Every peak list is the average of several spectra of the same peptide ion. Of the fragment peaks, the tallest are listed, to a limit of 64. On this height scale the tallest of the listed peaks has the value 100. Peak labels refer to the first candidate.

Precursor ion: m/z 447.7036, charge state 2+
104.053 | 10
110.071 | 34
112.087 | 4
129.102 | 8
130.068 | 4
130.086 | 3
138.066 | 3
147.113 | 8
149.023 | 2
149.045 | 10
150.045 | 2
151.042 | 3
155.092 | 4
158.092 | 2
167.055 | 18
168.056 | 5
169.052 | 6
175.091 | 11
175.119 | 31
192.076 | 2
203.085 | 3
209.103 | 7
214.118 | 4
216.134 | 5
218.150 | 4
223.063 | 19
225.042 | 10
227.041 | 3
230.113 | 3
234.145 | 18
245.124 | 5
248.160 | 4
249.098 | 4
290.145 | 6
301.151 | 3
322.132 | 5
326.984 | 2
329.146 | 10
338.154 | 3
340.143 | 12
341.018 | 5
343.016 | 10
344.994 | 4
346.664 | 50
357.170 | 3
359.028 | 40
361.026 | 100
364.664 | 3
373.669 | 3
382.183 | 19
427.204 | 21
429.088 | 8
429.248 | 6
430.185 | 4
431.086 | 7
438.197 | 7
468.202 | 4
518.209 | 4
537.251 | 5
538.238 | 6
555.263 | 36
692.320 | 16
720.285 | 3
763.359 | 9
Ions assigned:
ion	m/z
y1 +R	175.119
y2 +D	290.145
y3 +H	427.204
y4 +Q	555.263
y5 +H	692.320
y5²⁺	346.664
y6 +A	763.359
y6²⁺	382.183
b2 +MA	203.085
b3 +H	340.143
b4 +Q	468.202
b6 +HD	720.285
y1-NH3	158.092
y4-H2O	537.251
y4-NH3	538.238
y5-NH3²⁺	338.154
y6-NH3²⁺	373.669
b3-H2O	322.132
a2	175.091
internal AH	209.103
internal HQHD	518.209
imm. M	104.053
imm. H	110.071
imm. R-NH3	112.087
Potential peptides:
1. MAHQHDR: 0.99
PTMs: none; Molecular formula: C35H55N15O11S; Calculated monoisotopic mass: 893.3926 Da; Source protein: Universal stress protein E (uspE, P0AAC0); Organism: Escherichia coli; Stretches of unproven order: none

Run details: The sample was prepared from Escherichia coli. Precursors were fragmented using HCD.